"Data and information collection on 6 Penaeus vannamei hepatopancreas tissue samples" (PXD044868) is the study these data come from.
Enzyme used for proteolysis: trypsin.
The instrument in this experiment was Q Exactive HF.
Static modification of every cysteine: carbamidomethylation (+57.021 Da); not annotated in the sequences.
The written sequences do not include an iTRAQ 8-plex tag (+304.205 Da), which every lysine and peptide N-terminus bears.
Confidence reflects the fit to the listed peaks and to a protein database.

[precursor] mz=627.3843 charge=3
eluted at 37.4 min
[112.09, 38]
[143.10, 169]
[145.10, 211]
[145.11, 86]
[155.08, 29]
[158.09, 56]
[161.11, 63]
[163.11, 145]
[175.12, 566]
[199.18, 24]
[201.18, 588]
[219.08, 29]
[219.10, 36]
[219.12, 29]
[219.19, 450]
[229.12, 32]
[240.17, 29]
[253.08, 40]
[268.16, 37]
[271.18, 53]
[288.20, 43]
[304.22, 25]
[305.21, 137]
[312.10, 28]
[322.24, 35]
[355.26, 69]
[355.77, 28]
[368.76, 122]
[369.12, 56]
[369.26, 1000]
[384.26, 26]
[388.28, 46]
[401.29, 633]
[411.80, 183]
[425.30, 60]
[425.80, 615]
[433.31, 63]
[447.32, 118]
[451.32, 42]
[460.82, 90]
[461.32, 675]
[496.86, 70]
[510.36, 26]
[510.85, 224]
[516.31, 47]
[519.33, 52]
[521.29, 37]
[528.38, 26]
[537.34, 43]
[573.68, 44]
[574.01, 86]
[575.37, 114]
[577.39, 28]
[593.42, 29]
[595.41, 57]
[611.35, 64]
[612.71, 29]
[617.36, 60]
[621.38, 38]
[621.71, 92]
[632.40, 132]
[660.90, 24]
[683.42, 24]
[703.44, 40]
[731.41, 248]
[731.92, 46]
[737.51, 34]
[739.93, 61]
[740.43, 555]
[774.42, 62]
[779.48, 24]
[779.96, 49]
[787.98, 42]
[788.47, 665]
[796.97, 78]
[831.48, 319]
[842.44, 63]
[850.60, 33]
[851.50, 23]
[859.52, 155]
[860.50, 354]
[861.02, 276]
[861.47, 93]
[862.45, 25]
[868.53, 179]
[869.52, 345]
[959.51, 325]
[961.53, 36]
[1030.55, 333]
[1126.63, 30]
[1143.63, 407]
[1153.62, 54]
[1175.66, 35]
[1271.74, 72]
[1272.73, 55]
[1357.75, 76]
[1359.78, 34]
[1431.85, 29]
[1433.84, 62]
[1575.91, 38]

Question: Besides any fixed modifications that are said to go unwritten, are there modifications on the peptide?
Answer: No, nothing to report.

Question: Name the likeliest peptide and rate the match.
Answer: KLAVENTDLLR (99%)

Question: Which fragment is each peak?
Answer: immonium R-NH3 = 112.09; y1-NH3 = 158.09; y1 = 175.12; int(VE) = 229.12; y2-NH3 = 271.18; y2 = 288.20; b1^2+ = 369.26; y3-NH3 = 384.26; y3 = 401.29; b2^2+ = 425.80; b3^2+ = 461.32; b4^2+ = 510.85; y4 = 516.31; b5^2+ = 575.37; y5 = 617.36; precursor-H2O^3+ = 621.38; precursor-NH3^3+ = 621.71; b6^2+ = 632.40; y6 = 731.41; b8-NH3^2+ = 731.92; b1 = 737.51; b8^2+ = 740.43; b9-H2O^2+ = 787.98; b9-NH3^2+ = 788.47; b9^2+ = 796.97; y7-H2O = 842.44; b2 = 850.60; y8 = 959.51; y9 = 1030.55; y10 = 1143.63; b9-NH3 = 1575.91

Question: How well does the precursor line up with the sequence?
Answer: Computed m/z 627.3857, giving -2.2 ppm error.

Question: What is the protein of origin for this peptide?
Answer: Paramyosin (C7M84_006014, A0A423TG84), residues 24 to 34 (not unique: other genes encoding it, 2).

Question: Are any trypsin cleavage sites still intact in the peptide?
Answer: Missed after K1; count 1.

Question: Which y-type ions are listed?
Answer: y1, y2, y3, y4, y5, y6, y8, y9 and y10.